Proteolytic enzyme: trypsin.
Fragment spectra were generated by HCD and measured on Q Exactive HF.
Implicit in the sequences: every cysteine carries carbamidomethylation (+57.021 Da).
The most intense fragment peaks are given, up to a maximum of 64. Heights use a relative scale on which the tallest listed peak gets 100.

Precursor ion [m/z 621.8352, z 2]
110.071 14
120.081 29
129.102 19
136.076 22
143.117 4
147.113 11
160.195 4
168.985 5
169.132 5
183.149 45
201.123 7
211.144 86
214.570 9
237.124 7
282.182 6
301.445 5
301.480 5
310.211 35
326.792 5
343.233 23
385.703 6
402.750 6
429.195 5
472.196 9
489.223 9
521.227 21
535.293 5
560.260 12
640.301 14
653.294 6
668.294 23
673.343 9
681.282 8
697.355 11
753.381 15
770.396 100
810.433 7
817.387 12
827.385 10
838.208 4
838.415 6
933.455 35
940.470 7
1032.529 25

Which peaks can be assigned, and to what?
489.223: y4
560.260: y5 +A
673.343: y6 +L
770.396: y7 +P
385.703: y7^2
933.455: y8 +Y
1032.529: y9 +V
211.144: b2 +PL
310.211: b3 +V
472.196: y4-NH3
183.149: a2
282.182: internal-PLA
136.076: Y immonium

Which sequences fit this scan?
{"PLVYPLAPCGR": 0.99}